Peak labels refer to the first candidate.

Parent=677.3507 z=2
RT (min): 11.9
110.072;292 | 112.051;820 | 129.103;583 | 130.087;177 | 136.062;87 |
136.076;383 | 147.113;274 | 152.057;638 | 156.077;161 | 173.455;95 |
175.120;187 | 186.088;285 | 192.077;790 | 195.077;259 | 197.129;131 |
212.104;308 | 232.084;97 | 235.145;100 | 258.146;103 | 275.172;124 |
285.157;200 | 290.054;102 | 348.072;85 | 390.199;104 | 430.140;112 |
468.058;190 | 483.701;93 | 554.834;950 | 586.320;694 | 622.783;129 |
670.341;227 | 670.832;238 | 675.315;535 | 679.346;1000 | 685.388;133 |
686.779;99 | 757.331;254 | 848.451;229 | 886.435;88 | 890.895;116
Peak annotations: y1 156.077, y7 757.331, b2 186.088, b3 285.157, Imm-H 110.072
Plausible peptides:
  GQVLAKPGSVTC(+57.02)H | 0.25
Observed mass: 1352.687 Da

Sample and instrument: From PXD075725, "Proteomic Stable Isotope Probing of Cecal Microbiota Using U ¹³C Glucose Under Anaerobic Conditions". The digest was prepared with trypsin. Fragmentation: HCD; instrument: Orbitrap Fusion Lumos.